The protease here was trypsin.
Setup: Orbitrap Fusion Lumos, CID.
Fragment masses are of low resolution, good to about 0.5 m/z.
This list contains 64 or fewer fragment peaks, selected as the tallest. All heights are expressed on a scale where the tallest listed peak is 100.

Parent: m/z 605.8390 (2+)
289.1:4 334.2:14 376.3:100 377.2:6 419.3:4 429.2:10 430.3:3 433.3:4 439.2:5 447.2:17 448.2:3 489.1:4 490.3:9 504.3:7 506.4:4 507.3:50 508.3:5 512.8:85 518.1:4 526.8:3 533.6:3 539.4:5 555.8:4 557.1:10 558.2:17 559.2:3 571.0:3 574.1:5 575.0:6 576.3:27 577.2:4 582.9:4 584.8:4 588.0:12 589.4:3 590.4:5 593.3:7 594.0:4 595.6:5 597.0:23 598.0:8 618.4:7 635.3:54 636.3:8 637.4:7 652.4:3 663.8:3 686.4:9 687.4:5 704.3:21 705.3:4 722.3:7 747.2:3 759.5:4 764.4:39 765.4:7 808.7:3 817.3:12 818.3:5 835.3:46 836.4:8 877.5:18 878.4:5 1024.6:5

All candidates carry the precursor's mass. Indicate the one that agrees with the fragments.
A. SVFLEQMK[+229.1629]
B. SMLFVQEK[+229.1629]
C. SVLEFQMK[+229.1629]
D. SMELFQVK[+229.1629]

A.

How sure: 0.99
Peak identities: b3 = 334.2, y1 = 376.3, y1 isotope = 377.2, a4 = 419.3, b4-H2O = 429.2, b4-H2O isotope = 430.3, b4 = 447.2, b4 isotope = 448.2, y2-NH3 = 490.3, y2 = 507.3, y2 isotope = 508.3, y6++ = 512.8, b5-H2O = 558.2, b5-H2O isotope = 559.2, b5 = 576.3, b5 isotope = 577.2, parent-H2O++ = 597.0, y3-NH3 = 618.4, y3 = 635.3, y3 isotope = 636.3, b6-H2O = 686.4, b6 = 704.3, b6 isotope = 705.3, y4 = 764.4, y4 isotope = 765.4, b7-H2O = 817.3, b7 = 835.3, b7 isotope = 836.4, y5 = 877.5, y5 isotope = 878.4, y6 = 1024.6